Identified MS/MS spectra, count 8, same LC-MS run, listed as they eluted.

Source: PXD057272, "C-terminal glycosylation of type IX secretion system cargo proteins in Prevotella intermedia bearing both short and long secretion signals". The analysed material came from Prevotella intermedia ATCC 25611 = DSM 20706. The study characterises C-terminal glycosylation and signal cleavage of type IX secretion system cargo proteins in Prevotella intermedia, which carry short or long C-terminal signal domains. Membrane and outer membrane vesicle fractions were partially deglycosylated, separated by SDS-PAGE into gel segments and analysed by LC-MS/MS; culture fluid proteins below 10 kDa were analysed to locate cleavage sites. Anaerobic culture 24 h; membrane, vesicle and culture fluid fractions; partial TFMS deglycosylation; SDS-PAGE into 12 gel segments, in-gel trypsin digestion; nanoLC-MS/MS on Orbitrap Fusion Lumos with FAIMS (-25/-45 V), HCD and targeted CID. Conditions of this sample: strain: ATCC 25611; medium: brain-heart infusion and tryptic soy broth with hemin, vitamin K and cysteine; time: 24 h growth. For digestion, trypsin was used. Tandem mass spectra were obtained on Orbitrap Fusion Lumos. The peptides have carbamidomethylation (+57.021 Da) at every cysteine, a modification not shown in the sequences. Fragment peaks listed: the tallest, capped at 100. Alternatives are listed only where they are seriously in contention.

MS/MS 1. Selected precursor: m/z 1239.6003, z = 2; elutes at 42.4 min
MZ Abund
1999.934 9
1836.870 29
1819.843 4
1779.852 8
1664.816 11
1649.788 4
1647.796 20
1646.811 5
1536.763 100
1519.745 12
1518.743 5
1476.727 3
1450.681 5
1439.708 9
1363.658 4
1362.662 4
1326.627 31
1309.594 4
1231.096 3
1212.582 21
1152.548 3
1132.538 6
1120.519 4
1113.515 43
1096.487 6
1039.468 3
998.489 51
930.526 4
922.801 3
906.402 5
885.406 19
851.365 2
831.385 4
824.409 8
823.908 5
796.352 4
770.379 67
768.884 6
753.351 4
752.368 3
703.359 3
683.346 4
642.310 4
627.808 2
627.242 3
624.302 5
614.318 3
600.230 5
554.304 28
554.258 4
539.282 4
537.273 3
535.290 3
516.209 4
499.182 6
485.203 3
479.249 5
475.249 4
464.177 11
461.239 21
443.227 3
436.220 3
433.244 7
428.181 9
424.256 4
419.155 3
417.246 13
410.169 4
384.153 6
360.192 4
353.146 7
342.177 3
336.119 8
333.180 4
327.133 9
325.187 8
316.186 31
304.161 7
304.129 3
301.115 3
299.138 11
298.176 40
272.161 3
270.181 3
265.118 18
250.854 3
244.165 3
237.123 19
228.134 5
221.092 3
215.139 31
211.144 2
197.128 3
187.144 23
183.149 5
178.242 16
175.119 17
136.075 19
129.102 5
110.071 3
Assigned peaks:
* 110.071 = H immonium
* 136.075 = Y immonium
* 175.119 = y1
* 183.149 = internal PL-CO
* 187.144 = a2
* 197.128 = b2-H2O
* 211.144 = internal PL
* 215.139 = b2
* 221.092 = internal YG
* 228.134 = internal LN
* 237.123 = internal TY-CO
* 265.118 = internal TY
* 298.176 = b3-H2O
* 299.138 = internal YY-CO
* 301.115 = internal GDQ
* 304.161 = y2
* 316.186 = b3
* 325.187 = internal PLN
* 327.133 = internal YY
* 336.119 = internal YGD
* 384.153 = internal YYG
* 410.169 = internal TYY-H2O
* 417.246 = y3
* 424.256 = internal PLNV
* 428.181 = internal TYY
* 461.239 = b4-H2O
* 464.177 = internal YGDQ
* 479.249 = b4
* 485.203 = internal TYYG
* 499.182 = internal YYGD
* 537.273 = y4-NH3
* 539.282 = internal PLNVD
* 554.304 = y4
* 614.318 = a5
* 624.302 = b5-H2O
* 642.310 = b5
* 683.346 = y5
* 752.368 = y6-H2O
* 753.351 = y6-NH3
* 768.884 = y13++
* 770.379 = y6
* 796.352 = b7-H2O
* 823.908 = y14-H2O++
* 824.409 = y14-NH3++
* 885.406 = y7
* 998.489 = y8
* 1039.468 = b9
* 1096.487 = y9-NH3
* 1113.515 = y9
* 1152.548 = b10
* 1212.582 = y10
* 1309.594 = y11-NH3
* 1326.627 = y11
* 1439.708 = y12
* 1518.743 = y13-H2O
* 1519.745 = y13-NH3
* 1536.763 = y13
* 1646.811 = y14-H2O
* 1647.796 = y14-NH3
* 1664.816 = y14
* 1779.852 = y15
* 1819.843 = y16-NH3
* 1836.870 = y16
* 1999.934 = y17
Ranked matches:
* TLTYYGDQPLNVDLDSEHLER (very likely, 90%)
Elemental formula: C108H164N28O39 | Theoretical neutral mass: 2477.1710 Da

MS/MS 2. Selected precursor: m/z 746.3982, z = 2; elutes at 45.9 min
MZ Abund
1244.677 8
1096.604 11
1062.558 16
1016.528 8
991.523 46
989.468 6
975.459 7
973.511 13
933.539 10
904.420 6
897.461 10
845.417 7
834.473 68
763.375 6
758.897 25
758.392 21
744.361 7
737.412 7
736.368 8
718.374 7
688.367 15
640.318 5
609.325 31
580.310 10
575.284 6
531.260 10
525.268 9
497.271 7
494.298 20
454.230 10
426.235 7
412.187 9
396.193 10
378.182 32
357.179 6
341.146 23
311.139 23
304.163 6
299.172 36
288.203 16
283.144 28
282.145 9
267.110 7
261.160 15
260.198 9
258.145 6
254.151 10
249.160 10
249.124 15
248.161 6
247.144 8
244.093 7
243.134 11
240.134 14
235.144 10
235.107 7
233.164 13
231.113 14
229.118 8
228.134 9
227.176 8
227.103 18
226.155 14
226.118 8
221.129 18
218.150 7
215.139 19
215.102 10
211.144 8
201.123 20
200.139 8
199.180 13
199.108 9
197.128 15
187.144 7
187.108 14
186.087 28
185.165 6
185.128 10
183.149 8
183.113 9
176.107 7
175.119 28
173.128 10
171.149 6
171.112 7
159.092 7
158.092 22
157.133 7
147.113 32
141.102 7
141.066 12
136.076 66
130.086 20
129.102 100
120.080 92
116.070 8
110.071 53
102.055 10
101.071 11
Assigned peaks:
* 120.080 = F immonium
* 129.102 = y1-H2O
* 130.086 = y1-NH3
* 136.076 = Y immonium
* 147.113 = y1
* 221.129 = a2
* 231.113 = b2-H2O
* 249.124 = b2
* 260.198 = y2
* 378.182 = b3-H2O
* 396.193 = b3
* 412.187 = internal TFY
* 494.298 = y4
* 575.284 = internal PKDFS
* 609.325 = y5
* 640.318 = b5-H2O
* 688.367 = internal PKDFSI
* 737.412 = y6
* 834.473 = y7
* 933.539 = y8
* 1096.604 = y9
Ranked matches:
* FTFYVPKDFSIK (near certain, 99%)
Elemental formula: C75H106N14O18 | Theoretical neutral mass: 1490.7810 Da
Probable co-eluting peptide: NALFYLPENLAPAKDNFATK/3 at m/z 746.39, with b2 186.087, y2 248.161, b3 299.172, y5 580.310, y9 991.523, y10 1062.558

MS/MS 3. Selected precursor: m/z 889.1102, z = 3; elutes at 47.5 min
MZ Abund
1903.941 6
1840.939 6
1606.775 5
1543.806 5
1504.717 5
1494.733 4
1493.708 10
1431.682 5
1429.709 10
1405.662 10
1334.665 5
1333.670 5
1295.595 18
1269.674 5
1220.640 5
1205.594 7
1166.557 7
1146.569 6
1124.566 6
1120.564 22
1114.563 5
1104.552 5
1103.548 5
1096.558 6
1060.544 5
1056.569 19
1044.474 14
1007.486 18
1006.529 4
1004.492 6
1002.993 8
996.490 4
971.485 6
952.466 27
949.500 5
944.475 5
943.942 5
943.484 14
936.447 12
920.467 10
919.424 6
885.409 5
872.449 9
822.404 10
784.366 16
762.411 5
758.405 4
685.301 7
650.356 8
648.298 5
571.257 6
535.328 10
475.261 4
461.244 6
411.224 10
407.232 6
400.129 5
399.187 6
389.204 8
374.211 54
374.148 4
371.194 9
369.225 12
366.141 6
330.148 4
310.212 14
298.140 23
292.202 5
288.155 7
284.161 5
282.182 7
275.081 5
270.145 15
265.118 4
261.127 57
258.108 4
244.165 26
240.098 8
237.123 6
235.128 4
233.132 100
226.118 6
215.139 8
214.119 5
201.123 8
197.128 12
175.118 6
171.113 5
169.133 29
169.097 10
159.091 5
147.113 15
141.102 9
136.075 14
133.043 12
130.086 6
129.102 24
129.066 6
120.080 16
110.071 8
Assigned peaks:
* 129.102 = y1-H2O
* 130.086 = y1-NH3
* 133.043 = C(cam) immonium
* 147.113 = y1
* 197.128 = b2-CH4SO
* 233.132 = a2
* 261.127 = b2
* 270.145 = internal TPA
* 288.155 = internal LSS
* 298.140 = internal PAE
* 310.212 = b3-CH4SO
* 374.148 = internal CNV
* 374.211 = b3
* 389.204 = internal SSLT
* 399.187 = internal TPAE
* 407.232 = y3
* 411.224 = internal PAEL
* 461.244 = b4
* 535.328 = y4
* 571.257 = internal PAELC
* 650.356 = y5
* 685.301 = internal PAELCN
* 758.405 = y7-CH4SO
* 762.411 = b7
* 822.404 = y7
* 872.449 = y8-CH4SO
* 919.424 = y8-NH3
* 920.467 = y17-CH4SO++
* 936.447 = y8
* 943.484 = y9-CH4SO
* 943.942 = y17-NH3++
* 952.466 = y17++
* 1002.993 = y18++
* 1007.486 = y9
* 1056.569 = y10-CH4SO
* 1103.548 = y10-NH3
* 1104.552 = y10-NH3 isotope
* 1114.563 = y21-CH4SO++
* 1120.564 = y10
* 1146.569 = y21++
* 1269.674 = y12-CH4SO
* 1333.670 = y12
* 1334.665 = y12 isotope
* 1429.709 = y13-CH4SO
* 1493.708 = y13
* 1606.775 = y14
* 1903.941 = y17
Ranked matches:
* M[Oxidation]ILSSLTPAELCNVIANGDDKM[Oxidation]LK (near certain, 99%)
Elemental formula: C112H193N29O39S3 | Theoretical neutral mass: 2664.3173 Da

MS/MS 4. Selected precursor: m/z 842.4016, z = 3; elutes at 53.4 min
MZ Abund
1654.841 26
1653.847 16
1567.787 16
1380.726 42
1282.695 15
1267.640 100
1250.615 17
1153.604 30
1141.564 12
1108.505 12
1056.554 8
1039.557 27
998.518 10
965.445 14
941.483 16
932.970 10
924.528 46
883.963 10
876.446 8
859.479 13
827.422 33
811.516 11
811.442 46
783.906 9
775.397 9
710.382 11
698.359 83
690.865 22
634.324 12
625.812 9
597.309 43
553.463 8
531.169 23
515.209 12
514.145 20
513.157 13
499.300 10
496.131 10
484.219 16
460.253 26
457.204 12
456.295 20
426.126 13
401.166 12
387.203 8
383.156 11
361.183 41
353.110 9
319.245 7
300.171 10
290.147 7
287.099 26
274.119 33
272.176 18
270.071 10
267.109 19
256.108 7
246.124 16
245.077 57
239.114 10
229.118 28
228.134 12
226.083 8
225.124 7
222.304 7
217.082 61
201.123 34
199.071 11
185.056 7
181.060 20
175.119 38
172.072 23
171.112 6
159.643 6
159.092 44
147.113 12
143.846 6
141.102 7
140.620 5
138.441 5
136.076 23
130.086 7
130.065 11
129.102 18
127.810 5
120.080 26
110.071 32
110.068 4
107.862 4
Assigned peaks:
* 110.071 = H immonium
* 159.092 = W immonium
* 171.112 = internal VA
* 172.072 = internal NG
* 175.119 = y1
* 201.123 = internal IS
* 217.082 = a2
* 228.134 = internal IN
* 229.118 = internal DI
* 239.114 = internal TH
* 245.077 = b2
* 246.124 = internal SW-CO
* 256.108 = internal SW-H2O
* 272.176 = internal WI-CO
* 274.119 = internal SW
* 287.099 = internal NGD
* 290.147 = y2
* 300.171 = internal WI
* 361.183 = y3
* 387.203 = internal ISW
* 401.166 = internal GDID
* 457.204 = internal INND
* 460.253 = y4
* 513.157 = b5-H2O
* 514.145 = b5-NH3
* 531.169 = b5
* 597.309 = y5
* 625.812 = y11-NH3++
* 634.324 = y11++
* 690.865 = y12++
* 698.359 = y6
* 775.397 = y13-NH3++
* 783.906 = y13++
* 811.442 = y7
* 827.422 = y14++
* 883.963 = y15++
* 924.528 = y8
* 932.970 = y16-NH3++
* 941.483 = y16++
* 1039.557 = y9
* 1153.604 = y10
* 1250.615 = y11-NH3
* 1267.640 = y11
* 1380.726 = y12
* 1653.847 = y14
* 1654.841 = y14 isotope
Ranked matches:
* DENGDIDISWINNDLITHVADR (near certain, 99%)
Elemental formula: C107H165N31O40 | Theoretical neutral mass: 2524.1830 Da

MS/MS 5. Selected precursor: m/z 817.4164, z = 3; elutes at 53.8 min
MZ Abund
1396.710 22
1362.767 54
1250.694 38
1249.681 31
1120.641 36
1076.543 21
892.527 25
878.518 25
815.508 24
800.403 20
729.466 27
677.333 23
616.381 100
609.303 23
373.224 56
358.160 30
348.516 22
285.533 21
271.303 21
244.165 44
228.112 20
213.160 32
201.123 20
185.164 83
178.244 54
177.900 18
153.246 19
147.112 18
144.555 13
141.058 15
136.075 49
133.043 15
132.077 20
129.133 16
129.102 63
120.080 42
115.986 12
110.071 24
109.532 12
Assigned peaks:
* 120.080 = F immonium
* 129.102 = y1-H2O
* 133.043 = C(cam) immonium
* 136.075 = Y immonium
* 147.112 = y1
* 185.164 = a2
* 213.160 = b2
* 244.165 = y2
* 358.160 = internal LED
* 373.224 = internal PFK
* 616.381 = y5
* 729.466 = y6
* 892.527 = y7
* 1120.641 = y9
* 1249.681 = y10
* 1250.694 = y10 isotope
* 1362.767 = y11
Ranked matches:
* IVNCWDNSVLEDLYLPFKPK (very likely, 90%)
Elemental formula: C114H172N26O32S | Theoretical neutral mass: 2449.2352 Da

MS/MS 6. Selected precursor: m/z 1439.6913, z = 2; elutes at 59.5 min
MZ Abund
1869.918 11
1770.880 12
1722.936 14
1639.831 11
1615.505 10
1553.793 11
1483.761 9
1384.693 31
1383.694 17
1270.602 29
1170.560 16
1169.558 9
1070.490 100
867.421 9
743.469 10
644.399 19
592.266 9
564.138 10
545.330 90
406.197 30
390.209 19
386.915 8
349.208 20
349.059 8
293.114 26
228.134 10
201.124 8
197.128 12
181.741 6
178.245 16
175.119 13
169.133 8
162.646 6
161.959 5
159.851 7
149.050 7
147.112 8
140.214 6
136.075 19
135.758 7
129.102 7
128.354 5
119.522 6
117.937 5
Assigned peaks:
* 129.102 = y1-H2O
* 136.075 = Y immonium
* 147.112 = y1
* 293.114 = b2
* 349.208 = y3
* 406.197 = b3
* 545.330 = y5
* 644.399 = y6
* 743.469 = y7
* 867.421 = b7
* 1639.831 = y15
Ranked matches:
* YEIYVQAWDAAETYADM[Oxidation]VVVPVTTK (very likely, 90%)
Elemental formula: C132H196N28O42S | Theoretical neutral mass: 2877.3783 Da
Probable co-eluting peptide: TAEDYLGQEVTDAVITVPAYFSDSQR/2 at m/z 1438.19, with y1 175.119, y3 390.209, y5 592.266, y9 1070.490, y10 1169.558, y11 1270.602, y12 1383.694, y14 1553.793

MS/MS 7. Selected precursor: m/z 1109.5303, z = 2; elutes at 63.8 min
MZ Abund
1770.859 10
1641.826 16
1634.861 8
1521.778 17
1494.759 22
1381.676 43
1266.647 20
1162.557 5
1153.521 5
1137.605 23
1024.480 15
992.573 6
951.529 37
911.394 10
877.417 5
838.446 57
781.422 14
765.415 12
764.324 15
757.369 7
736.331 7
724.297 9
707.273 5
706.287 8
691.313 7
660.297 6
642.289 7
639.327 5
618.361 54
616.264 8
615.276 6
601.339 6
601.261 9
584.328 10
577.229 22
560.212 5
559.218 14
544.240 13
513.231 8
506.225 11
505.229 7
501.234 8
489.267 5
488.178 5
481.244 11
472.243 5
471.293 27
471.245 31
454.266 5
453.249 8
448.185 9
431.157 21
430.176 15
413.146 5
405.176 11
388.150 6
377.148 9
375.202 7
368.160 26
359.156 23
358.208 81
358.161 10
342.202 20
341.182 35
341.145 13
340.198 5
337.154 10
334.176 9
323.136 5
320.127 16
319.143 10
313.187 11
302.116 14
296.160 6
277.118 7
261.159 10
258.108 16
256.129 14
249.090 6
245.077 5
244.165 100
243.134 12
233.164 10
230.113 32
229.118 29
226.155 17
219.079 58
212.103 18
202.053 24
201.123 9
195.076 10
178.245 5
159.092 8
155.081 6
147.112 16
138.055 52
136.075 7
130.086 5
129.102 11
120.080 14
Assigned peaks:
* 120.080 = F immonium
* 129.102 = y1-H2O
* 130.086 = y1-NH3
* 136.075 = Y immonium
* 147.112 = y1
* 155.081 = b2-CH4SO
* 159.092 = W immonium
* 212.103 = internal NP
* 219.079 = b2
* 226.155 = y2-H2O
* 230.113 = internal TQ
* 233.164 = internal FI-CO
* 244.165 = y2
* 245.077 = internal DE
* 249.090 = internal M[Oxidation]T
* 256.129 = b3-CH4SO
* 258.108 = internal QE
* 261.159 = internal FI
* 277.118 = internal EF
* 302.116 = b3-H2O
* 320.127 = b3
* 334.176 = internal LGY
* 340.198 = y3-H2O
* 341.145 = internal TQE-H2O
* 341.182 = y3-NH3
* 358.161 = internal IDE
* 358.208 = y3
* 359.156 = internal TQE
* 368.160 = internal GYF
* 375.202 = internal FIN
* 377.148 = internal M[Oxidation]TQ
* 405.176 = internal QEF
* 430.176 = b4-H2O
* 431.157 = b4-NH3
* 448.185 = b4
* 454.266 = y4-NH3
* 471.293 = y4
* 481.244 = internal LGYF
* 505.229 = internal EFID
* 506.225 = internal TQEF
* 513.231 = b5-CH4SO
* 544.240 = internal IDEW
* 559.218 = b5-H2O
* 577.229 = b5
* 601.339 = y5-NH3
* 618.361 = y5
* 660.297 = b6-CH4SO
* 706.287 = b6-H2O
* 707.273 = b6-NH3
* 724.297 = b6
* 781.422 = y6
* 838.446 = y7
* 951.529 = y8
* 1137.605 = y9
* 1266.647 = y10
* 1381.676 = y11
* 1494.759 = y12
* 1641.826 = y13
* 1770.859 = y14
Ranked matches:
* AM[Oxidation]TQEFIDEWLGYFINPK (near certain, 99%)
Elemental formula: C104H148N22O30S | Theoretical neutral mass: 2217.0452 Da
Probable co-eluting peptide: DLIEIIGEEVDKVYLENVK/2 at m/z 1109.60, with b2 229.118, b3 342.202, b4 471.245, y4 489.267, b5 584.328, y6 765.415, y8 992.573, y13 1521.778, y14 1634.861

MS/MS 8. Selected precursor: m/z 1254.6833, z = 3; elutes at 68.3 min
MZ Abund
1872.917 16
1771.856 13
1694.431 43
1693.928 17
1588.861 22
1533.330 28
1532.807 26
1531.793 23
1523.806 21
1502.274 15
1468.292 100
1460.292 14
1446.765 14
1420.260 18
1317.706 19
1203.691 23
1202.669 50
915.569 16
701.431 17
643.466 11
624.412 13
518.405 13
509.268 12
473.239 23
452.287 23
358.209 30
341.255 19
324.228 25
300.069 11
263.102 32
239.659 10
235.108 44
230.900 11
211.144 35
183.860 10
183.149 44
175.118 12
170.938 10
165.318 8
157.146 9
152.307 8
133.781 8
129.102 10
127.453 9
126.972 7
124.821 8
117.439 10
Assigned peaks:
* 175.118 = y1
* 183.149 = internal LP-CO
* 211.144 = internal LP
* 235.108 = a2
* 263.102 = b2
* 324.228 = internal LPI
* 452.287 = internal PILQ
* 473.239 = b4
* 701.431 = y6
* 915.569 = y8
* 1202.669 = y11
* 1317.706 = y12
* 1468.292 = y28++
* 1523.806 = y29-NH3++
* 1531.793 = y14
* 1532.807 = y14 isotope
* 1588.861 = y30++
* 1693.928 = y32++
* 1694.431 = y32++ isotope
Ranked matches:
* DFLPILQPAAESGRPLLVIAEDVDSEALTTLVVNR (very likely, 90%)
Elemental formula: C168H277N43O54 | Theoretical neutral mass: 3761.0251 Da